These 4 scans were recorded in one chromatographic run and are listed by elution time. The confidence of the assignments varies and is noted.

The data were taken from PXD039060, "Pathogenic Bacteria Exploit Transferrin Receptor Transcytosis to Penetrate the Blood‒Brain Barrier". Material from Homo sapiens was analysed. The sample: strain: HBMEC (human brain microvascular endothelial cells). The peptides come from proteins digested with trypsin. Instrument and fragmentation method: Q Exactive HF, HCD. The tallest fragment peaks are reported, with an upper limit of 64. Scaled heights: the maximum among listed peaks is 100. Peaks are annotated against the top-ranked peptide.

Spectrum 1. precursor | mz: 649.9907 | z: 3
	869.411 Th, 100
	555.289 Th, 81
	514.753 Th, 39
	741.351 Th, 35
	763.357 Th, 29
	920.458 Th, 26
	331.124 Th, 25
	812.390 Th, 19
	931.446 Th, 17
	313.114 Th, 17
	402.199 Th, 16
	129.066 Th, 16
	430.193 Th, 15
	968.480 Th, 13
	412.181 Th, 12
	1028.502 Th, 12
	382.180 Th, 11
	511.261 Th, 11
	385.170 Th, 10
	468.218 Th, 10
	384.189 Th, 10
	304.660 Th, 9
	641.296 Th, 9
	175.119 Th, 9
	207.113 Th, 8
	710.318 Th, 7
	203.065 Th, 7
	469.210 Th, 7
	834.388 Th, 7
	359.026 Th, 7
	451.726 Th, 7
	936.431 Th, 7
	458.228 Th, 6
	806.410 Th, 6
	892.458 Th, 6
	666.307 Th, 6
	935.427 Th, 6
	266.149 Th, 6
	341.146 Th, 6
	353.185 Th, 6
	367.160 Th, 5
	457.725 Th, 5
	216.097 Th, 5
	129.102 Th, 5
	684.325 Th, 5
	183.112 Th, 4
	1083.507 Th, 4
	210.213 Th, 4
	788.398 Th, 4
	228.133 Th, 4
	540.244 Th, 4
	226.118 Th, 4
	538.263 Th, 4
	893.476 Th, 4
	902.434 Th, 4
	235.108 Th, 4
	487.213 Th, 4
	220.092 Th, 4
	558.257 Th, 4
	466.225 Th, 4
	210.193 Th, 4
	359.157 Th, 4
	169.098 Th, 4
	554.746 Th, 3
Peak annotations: nothing assigned
Potential peptides: unassigned

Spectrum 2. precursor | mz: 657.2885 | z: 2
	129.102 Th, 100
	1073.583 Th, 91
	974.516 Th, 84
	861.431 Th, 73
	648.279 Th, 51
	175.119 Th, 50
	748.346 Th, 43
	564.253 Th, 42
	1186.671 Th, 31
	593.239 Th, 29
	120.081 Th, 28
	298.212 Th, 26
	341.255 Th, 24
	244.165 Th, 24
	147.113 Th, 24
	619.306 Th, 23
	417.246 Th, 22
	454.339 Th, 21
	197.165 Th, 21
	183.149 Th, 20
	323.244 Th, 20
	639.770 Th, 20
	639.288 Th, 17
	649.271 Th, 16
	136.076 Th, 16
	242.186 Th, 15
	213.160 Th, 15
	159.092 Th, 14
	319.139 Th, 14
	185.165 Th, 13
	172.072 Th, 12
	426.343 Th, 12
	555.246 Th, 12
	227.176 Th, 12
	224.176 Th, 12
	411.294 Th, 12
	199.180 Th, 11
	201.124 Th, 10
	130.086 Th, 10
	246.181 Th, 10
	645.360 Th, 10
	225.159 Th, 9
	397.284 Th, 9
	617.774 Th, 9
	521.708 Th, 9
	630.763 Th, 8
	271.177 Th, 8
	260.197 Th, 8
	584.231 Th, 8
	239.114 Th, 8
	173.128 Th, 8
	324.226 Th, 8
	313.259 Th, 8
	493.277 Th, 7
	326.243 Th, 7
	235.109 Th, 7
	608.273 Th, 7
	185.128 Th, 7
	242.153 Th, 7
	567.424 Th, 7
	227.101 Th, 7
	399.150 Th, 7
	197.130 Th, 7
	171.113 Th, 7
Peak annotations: nothing assigned
Potential peptides: unassigned

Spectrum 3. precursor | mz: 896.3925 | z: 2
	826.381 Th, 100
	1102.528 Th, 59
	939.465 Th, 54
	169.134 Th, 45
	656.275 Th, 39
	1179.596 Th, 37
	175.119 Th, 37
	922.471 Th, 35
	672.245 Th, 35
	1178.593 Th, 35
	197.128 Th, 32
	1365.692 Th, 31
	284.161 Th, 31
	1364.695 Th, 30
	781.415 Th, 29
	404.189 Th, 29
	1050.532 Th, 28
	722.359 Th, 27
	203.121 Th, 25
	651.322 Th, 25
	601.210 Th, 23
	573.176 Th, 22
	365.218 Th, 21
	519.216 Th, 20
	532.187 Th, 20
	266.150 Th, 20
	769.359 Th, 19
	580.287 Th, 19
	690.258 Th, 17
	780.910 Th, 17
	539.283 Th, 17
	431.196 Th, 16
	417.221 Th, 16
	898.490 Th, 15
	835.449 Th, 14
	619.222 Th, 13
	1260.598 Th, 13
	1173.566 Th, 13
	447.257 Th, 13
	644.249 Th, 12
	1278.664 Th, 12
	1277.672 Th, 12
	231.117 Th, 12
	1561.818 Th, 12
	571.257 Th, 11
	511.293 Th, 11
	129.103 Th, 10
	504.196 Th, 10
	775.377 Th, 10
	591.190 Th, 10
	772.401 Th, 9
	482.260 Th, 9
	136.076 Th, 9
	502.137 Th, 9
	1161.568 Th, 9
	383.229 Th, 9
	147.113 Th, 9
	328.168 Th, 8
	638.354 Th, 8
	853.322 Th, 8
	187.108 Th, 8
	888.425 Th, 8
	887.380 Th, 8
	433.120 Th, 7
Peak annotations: nothing assigned
Potential peptides: no reliable match
Several fragments fit a peptide of similar m/z: MVPVSVQQSLAAYNQR (2+, m/z 895.97): y1 = 175.119; b2 = 231.117; b3 = 328.168; y3 = 417.221; y4 = 580.287; y5 = 651.322; y6 = 722.359; y8 = 922.471; y9 = 1050.532; y10 = 1178.593; y12 = 1364.695

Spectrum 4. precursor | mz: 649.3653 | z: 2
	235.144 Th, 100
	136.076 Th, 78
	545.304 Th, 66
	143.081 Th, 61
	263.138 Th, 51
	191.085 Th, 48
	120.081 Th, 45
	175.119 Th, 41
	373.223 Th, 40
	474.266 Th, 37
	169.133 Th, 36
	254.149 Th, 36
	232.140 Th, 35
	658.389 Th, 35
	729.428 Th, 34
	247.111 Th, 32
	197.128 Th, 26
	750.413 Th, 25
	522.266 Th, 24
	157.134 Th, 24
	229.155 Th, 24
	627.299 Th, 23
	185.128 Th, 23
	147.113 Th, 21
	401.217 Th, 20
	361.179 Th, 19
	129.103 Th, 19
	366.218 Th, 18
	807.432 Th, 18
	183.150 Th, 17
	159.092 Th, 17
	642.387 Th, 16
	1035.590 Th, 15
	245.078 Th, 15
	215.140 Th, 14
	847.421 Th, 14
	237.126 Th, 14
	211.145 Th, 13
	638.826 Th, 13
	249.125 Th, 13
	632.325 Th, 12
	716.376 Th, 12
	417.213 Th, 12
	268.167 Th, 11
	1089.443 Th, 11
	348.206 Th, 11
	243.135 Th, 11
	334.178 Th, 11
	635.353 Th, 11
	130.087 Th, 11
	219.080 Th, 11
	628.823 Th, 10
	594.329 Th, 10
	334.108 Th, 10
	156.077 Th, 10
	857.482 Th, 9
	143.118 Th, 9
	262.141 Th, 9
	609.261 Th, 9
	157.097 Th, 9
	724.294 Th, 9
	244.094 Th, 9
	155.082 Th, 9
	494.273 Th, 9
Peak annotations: nothing assigned
Potential peptides: no reliable match